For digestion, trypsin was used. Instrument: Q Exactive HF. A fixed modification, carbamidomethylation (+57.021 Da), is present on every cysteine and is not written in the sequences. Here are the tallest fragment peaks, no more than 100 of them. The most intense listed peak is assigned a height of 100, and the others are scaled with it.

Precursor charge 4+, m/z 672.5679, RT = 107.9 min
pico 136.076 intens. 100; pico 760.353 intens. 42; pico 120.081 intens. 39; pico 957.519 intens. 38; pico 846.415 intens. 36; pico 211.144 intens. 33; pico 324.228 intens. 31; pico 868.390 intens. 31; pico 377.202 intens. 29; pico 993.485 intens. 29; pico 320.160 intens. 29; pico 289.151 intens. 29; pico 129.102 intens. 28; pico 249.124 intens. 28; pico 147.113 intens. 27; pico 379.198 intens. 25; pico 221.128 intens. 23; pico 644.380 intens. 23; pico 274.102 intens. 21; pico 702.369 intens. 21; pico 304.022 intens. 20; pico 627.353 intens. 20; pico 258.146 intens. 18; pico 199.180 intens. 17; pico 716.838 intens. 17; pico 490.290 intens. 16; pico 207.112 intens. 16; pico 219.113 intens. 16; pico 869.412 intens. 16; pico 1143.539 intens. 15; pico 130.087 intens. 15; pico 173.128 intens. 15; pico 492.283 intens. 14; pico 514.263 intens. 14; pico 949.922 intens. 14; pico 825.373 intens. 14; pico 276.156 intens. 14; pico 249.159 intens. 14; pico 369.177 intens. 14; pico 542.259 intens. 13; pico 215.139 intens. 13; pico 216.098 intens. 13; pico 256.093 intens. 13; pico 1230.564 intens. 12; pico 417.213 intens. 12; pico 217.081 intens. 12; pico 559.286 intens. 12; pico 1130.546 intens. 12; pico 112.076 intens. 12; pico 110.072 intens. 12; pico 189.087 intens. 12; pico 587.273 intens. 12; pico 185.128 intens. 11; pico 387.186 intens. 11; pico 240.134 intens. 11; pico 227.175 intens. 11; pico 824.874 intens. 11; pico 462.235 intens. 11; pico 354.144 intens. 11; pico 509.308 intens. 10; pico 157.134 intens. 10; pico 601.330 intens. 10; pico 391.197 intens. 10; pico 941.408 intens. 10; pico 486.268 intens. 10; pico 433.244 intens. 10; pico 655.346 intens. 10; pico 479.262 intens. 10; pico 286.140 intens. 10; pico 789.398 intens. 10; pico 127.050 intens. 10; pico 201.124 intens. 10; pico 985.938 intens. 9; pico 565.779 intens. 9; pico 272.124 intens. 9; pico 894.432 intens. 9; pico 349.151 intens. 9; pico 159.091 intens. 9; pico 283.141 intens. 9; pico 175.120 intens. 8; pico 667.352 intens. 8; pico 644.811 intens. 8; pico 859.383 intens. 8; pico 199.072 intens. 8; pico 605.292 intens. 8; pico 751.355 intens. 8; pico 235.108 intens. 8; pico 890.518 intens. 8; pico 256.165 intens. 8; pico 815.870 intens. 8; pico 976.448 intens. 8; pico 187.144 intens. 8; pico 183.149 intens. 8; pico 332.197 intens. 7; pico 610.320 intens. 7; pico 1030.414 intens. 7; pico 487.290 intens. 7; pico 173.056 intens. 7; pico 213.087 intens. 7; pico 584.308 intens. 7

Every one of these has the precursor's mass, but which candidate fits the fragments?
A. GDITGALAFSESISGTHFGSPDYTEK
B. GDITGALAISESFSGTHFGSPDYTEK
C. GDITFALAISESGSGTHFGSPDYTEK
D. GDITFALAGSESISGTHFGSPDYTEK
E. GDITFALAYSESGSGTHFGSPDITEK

Candidate E, GDITFALAYSESGSGTHFGSPDITEK.

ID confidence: 99%
Matched peaks: imm H (110.072), imm F (120.081), y1-H2O (129.102), y1-NH3 (130.087), imm Y (136.076), y1 (147.113), b2 (173.056), ESG-H2O internal (256.093), ALA internal (256.165), a3 (258.146), ESG internal (274.102), y2 (276.156), b3 (286.140), TFA internal (320.160), FAL internal (332.197), b4-H2O (369.177), y3 (377.202), b4 (387.186), ITFA internal (433.244), y4 (490.290), y10++ (565.779), b6 (605.292), y12++ (644.811), y6 (702.369), y14++ (716.838), y15-H2O++ (751.355), y15++ (760.353), y7 (789.398), y16-H2O++ (815.870), y16++ (824.874), y16++ 13C (825.373), y8 (846.415), y17-H2O++ (859.383), y17++ (868.390), y18-NH3++ (941.408), b19++ (949.922), y9 (993.485), y10 (1130.546)